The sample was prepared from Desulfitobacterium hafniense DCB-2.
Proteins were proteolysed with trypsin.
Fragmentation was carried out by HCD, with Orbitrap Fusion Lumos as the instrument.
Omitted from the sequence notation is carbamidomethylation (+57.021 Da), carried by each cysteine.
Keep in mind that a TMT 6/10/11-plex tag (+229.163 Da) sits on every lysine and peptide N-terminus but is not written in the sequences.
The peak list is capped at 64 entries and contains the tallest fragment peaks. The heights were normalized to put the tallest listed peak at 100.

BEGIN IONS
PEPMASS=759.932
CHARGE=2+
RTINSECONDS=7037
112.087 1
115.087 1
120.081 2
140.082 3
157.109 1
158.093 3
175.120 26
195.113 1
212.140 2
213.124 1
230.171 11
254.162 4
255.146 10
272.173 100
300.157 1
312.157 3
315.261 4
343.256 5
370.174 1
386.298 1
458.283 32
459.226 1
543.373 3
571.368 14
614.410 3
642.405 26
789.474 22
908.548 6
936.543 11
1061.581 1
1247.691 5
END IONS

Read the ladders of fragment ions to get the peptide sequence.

The precursor sits at m/z 759.932 with charge 2+, so the neutral mass is 1517.849 Da.

y series, read from the C-terminus, starting from water plus a proton (19.018):
y1 175.120: +156.102 = R
y2 272.173: +97.053 = P
y ion 1061.581: +789.408 = a gap, left open
From the last y ion to the whole peptide (MH+): 457.28 = possibly D + L/I, or E + V, or M + P, after taking off the terminal +229.16

b series, reading in from the N-terminus, initial value a proton (1.007):
b1 343.256: +342.249 = L/I with the terminal +229.16
b2 458.283: +115.027 = D
b3 571.368: +113.085 = L/I
b4 642.405: +71.037 = A
b5 789.474: +147.069 = F
b6 936.543: +147.069 = F
b ion 1247.691: +311.148 = a gap, left open
Going from the last b ion to the whole peptide (MH+ minus water): 253.16 = possibly P + R

Putting the steps together: LDLAFF[gap 311.148]PR. This is not a full sequence. Any L could be I.

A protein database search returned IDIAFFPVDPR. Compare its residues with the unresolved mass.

The gap of 311.148 is PVD, calculated 311.148.
The whole peptide comes to 1517.845 Da, against 1517.849 measured.

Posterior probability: 99%
Annotated peaks:
y2: 272.17
b2: 458.28
b4: 642.41
y1: 175.12
b5: 789.47
b3: 571.37
intact tag: 230.17
b6: 936.54
y2-NH3: 255.15
a6: 908.55
b9: 1247.69
b1: 343.26
a1: 315.26
y2-H2O: 254.16
a3: 543.37
int. PVD: 312.16
y1-NH3: 158.09
a4: 614.41
imm F: 120.08
int. DIA: 300.16
imm R-NH3: 112.09
int. FPVD: 459.23
y9: 1061.58
y1-H2O: 157.11
y3-NH3: 370.17